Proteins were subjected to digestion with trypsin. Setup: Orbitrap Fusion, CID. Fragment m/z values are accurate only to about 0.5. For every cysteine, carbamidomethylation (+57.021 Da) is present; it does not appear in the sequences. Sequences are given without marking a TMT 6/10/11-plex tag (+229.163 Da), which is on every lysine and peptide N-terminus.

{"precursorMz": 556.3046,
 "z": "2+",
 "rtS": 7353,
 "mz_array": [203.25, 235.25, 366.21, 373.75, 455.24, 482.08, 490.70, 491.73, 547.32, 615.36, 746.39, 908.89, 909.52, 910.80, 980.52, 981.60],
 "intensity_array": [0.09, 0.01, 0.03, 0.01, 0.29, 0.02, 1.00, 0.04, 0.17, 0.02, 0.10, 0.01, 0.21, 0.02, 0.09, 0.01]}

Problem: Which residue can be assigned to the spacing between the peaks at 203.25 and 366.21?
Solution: The separation is 162.96, consistent with tyrosine (Y) at residue mass 163.06.

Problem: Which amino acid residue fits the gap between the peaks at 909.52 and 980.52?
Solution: With a residue mass of 71.04, alanine (A) matches the gap of 71.00.

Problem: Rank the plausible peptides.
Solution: IGTNMYAL, very high

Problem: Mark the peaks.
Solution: 203.25 is y2, 366.21 is y3, 547.32 is parent-H2O++, 615.36 is b4, 746.39 is b5, 909.52 is b6, 980.52 is b7, 981.60 is b7 isotope

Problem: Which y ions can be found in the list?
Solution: y2 and y3.

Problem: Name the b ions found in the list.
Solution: b4, b5, b6 and b7.